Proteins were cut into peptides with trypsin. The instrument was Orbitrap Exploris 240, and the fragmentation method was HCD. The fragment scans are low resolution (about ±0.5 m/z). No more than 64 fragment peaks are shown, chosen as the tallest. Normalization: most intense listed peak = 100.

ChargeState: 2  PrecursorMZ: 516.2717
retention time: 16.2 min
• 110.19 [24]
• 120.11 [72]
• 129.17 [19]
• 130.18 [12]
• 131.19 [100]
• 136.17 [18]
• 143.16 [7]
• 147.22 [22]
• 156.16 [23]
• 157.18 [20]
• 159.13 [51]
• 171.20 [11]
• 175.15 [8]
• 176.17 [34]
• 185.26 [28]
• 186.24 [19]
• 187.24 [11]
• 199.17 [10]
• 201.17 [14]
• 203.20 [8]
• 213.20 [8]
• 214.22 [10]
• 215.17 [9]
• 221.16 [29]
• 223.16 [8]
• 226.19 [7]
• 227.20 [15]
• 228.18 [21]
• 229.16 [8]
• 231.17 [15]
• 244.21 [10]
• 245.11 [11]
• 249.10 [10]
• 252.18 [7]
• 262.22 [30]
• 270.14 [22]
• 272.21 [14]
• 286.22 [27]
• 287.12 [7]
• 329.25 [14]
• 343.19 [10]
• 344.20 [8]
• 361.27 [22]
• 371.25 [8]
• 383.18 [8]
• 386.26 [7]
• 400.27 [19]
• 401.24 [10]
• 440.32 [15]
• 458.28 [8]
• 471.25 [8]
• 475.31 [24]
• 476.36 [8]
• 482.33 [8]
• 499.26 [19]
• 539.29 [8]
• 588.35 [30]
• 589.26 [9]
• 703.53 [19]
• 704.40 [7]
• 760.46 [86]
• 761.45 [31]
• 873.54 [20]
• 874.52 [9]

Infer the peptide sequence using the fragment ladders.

Charge 2+ and m/z 516.2717 put the neutral mass of the precursor at 1030.529 Da.

Take water plus a proton (19.018) as the start and read the y series from the C-terminus:
y1 147.22: +128.20 = K/Q
y2 262.22: +115.00 = D
y3 361.27: +99.05 = V
y4 475.31: +114.04 = N
y5 588.35: +113.04 = L/I
y6 703.53: +115.18 = D
y7 760.46: +56.93 = G
y8 873.54: +113.08 = L/I
Step from the final y ion to the whole peptide (MH+): 158.00 = possibly A + S, or G + T (order not shown)

b series, read from the N-terminus, beginning at a proton (1.007):
b2 159.13: +158.12 = possibly A + S, or G + T (order not shown)
b3 272.21: +113.08 = L/I
b4 329.25: +57.04 = G

So far the sequence reads (158.12 Da)LGDLNVD(K/Q), with masses in place of the unread parts. L stands for leucine or isoleucine, which have the same mass.

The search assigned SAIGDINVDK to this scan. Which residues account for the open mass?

SA accounts for the 158.12 gap (calc. 158.069).
Total: 1030.529 Da calculated, 1030.529 Da from the precursor.

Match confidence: near certain, 99%
Explained peaks:
- y(1)+, 147.22
- y(2)+, 262.22
- y(3)+, 361.27
- y(4)+, 475.31
- y(5)+, 588.35
- y(6)+, 703.53
- y(7)+, 760.46
- y(8)+, 873.54
- b(2)+, 159.13
- b(3)+, 272.21
- b(4)+, 329.25
- y(1)-H2O+, 129.17
- y(4)-NH3+, 458.28
- b(6)-H2O+, 539.29
- a(2)+, 131.19
- a(3)+ or y(2)-H2O+, 244.21
- y(4)+ 13C, 476.36
- y(5)+ 13C, 589.26
- y(6)+ 13C, 704.40
- y(7)+ 13C, 761.45
- y(8)+ 13C, 874.52